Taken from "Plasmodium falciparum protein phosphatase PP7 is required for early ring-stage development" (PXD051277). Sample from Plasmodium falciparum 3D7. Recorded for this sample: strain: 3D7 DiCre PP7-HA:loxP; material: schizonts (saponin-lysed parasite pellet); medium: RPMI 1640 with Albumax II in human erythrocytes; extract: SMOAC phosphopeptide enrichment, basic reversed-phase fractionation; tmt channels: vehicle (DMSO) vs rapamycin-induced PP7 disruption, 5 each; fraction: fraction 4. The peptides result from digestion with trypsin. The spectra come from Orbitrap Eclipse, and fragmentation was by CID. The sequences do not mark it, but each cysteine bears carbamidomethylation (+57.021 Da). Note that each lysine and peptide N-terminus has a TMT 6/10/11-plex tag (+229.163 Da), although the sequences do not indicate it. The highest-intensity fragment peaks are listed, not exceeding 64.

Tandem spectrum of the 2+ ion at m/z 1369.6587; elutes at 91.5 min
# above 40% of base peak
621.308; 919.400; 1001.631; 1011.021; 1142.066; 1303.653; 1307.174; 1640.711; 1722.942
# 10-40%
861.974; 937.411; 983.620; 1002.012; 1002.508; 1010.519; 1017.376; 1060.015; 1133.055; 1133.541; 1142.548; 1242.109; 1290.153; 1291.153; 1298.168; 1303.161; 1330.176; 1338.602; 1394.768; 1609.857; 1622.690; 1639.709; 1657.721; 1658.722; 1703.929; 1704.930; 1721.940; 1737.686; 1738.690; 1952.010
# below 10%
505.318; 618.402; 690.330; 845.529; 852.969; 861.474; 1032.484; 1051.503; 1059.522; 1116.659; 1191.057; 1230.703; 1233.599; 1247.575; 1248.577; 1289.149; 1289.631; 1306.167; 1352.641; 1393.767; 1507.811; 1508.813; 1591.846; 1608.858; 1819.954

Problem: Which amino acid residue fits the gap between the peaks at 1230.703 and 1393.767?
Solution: Here the gap is 163.064, a match for tyrosine (Y) with its residue mass of 163.063.

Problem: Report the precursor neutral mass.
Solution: 2737.303 Da, i.e. (m/z − 1.00728) × 2.

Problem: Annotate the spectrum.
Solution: 505.318: y2 +EK, 618.402: y3 +I, 845.529: y5 +NI, 1001.631: y6 +R, 1116.659: y7 +D, 1230.703: y8 +N, 1393.767: y9 +Y, 1507.811: y10 +N, 1608.858: y11 +T, 1721.940: y12 +I, 861.474: y12++, 621.308: b3 +EFD, 1017.376: b6 +S(+79.97)ND, 1737.686: b12, 983.620: y6-H2O, 1703.929: y12-H2O, 1819.954: y13-NH3, 1010.519: y15-H3PO4++, 690.330: b4-H3PO4, 919.400: b6-H3PO4, 1032.484: b7-H3PO4, 1133.541: b8-H3PO4, 1247.575: b9-H3PO4, 1639.709: b12-H3PO4, 861.974: y12++ isotope, 1248.577: b9-H3PO4 isotope, 1394.768: y9 isotope, 1508.813: y10 isotope, 1609.857: y11 isotope, 1640.711: b12-H3PO4 isotope, 1722.942: y12 isotope, 1738.690: b12 isotope

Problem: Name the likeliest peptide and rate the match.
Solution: EFDS(+79.97)NDITNYNDRNIIEK (99%)

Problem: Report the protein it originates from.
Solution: Uncharacterized protein (PF3D7_0306100, O97243), residues 469 to 486.

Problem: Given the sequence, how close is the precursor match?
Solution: The calculated m/z is 1369.6574, so the error is +1.0 ppm.